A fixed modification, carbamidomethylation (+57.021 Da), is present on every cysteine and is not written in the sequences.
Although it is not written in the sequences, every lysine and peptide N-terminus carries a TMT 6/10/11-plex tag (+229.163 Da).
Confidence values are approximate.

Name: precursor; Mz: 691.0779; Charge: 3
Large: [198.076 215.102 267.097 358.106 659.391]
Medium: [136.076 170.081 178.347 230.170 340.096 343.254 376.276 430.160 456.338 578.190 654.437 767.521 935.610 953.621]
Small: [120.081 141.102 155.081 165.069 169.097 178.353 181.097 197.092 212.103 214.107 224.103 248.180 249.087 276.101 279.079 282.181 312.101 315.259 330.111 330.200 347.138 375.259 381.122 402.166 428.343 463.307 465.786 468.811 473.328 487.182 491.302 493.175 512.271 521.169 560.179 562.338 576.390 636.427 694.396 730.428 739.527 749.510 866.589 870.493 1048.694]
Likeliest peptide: LIPTLVSIM[+15.9949]QAPADK, probability 0.99
Modified residues: oxidation on M9
Formula: C88[13C]8H165N19[15N]2O26S
Calculated monoisotopic mass: 2070.2164 Da
Bond coverage: 11 of 14
Measured neutral mass: 2070.212 Da
Residues whose order the peaks leave open: P3-T4, I8-Q10
Fragment ions: 659.39 y4; 376.28 y1; 456.34 b2; 230.17 intact tag; 767.52 b5; 654.44 b4; 343.25 b1; 935.61 b7-H2O; 953.62 b7; 491.30 y2; 866.59 b6; 730.43 y5; 562.34 y3; 636.43 b4-H2O; 330.20 y4^2+; 739.53 a5; 428.34 a2; 347.14 internal M[+15.9949]QA; 315.26 a1; 749.51 b5-H2O; 1048.69 b8-H2O

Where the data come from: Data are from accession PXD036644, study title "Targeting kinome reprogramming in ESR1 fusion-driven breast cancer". The study covers Homo sapiens and Mus musculus. Conditions of this sample: material: patient-derived xenograft tumor; clinical group: ER-positive breast cancer; fraction: 05. Digestion was done with trypsin. Spectra were recorded on LTQ Orbitrap using HCD fragmentation.